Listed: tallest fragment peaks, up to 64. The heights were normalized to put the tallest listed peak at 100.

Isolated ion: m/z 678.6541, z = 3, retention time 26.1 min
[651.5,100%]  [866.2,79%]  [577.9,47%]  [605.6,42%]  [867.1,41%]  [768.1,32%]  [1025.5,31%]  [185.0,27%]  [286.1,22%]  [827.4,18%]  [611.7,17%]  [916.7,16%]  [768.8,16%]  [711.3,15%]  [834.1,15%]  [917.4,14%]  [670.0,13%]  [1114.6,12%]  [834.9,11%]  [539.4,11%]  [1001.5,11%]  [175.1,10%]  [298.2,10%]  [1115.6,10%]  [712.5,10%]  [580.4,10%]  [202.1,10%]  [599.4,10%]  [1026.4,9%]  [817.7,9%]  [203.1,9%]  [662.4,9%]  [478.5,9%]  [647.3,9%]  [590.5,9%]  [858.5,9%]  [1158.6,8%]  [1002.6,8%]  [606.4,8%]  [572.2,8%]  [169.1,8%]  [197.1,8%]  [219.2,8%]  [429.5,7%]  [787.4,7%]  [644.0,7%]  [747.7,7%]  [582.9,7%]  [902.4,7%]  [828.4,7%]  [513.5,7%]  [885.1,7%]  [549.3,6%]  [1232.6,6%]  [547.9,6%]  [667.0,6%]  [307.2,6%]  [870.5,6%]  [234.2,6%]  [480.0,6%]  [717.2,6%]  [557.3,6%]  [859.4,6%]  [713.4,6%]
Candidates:
  TTTPVTFKDGGAFGDGTM[+15.9949]SK (0.99)
Modified residues: oxidation on M18 | Elemental formula: C87H136N22O32S | Theoretical neutral mass: 2032.9412 Da | Precursor mass error: -0.3 ppm | Bond coverage: 11 of 19 | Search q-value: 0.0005 | Species: Ruminiclostridium cellulolyticum | Neutral mass: 2032.940 Da
Ions assigned:
[651.5,100%](unknown)  [866.2,79%](y17 2+)  [577.9,47%](y17 3+)  [605.6,42%](y18-H2O 3+)  [867.1,41%](unknown)  [768.1,32%](y15 2+)  [1025.5,31%](unknown)  [185.0,27%](b2-H2O)  [286.1,22%](b3-H2O)  [827.4,18%](b17 2+)  [611.7,17%](y18 3+)  [916.7,16%](y18 2+)  [768.8,16%](unknown)  [711.3,15%](y7)  [834.1,15%](unknown)  [917.4,14%](unknown)  [670.0,13%](unknown)  [1114.6,12%](unknown)  [834.9,11%](unknown)  [539.4,11%](y5)  [1001.5,11%](unknown)  [175.1,10%](a2)  [298.2,10%](unknown)  [1115.6,10%](unknown)  [712.5,10%](unknown)  [580.4,10%](unknown)  [202.1,10%](unknown)  [599.4,10%](unknown)  [1026.4,9%](unknown)  [817.7,9%](y16 2+)  [203.1,9%](unknown)  [662.4,9%](b13 2+)  [478.5,9%](unknown)  [647.3,9%](unknown)  [590.5,9%](unknown)  [858.5,9%](y8 or b8-H2O)  [1158.6,8%](y12)  [1002.6,8%](unknown)  [606.4,8%](unknown)  [572.2,8%](unknown)  [169.1,8%](unknown)  [197.1,8%](unknown)  [219.2,8%](unknown)  [429.5,7%](unknown)  [787.4,7%](unknown)  [644.0,7%](y13 2+)  [747.7,7%](unknown)  [582.9,7%](unknown)  [902.4,7%](unknown)  [828.4,7%](unknown)  [513.5,7%](unknown)  [885.1,7%](unknown)  [549.3,6%](unknown)  [1232.6,6%](unknown)  [547.9,6%](unknown)  [667.0,6%](unknown)  [307.2,6%](unknown)  [870.5,6%](unknown)  [234.2,6%](y2)  [480.0,6%](unknown)  [717.2,6%](y14 2+)  [557.3,6%](unknown)  [859.4,6%](unknown)  [713.4,6%](unknown)

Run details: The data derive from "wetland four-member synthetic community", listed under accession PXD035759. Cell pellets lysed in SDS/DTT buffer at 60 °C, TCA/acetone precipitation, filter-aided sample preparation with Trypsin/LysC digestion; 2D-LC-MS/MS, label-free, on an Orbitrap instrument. Sample details: organism: Ruminiclostridium cellulolyticum + Desulfovibrio vulgaris + Methanospirillum hungatei + Methanosaeta concilii; strain: H10 + Hildenborough + JF-1 + GP6; material: cells (quad-culture cell pellet); medium: modified VM medium with 10 g/L cellulose. The peptides come from proteins digested with trypsin. Instrument and fragmentation method: LTQ Orbitrap Elite, HCD. The fragment scans are low resolution (about ±0.5 m/z).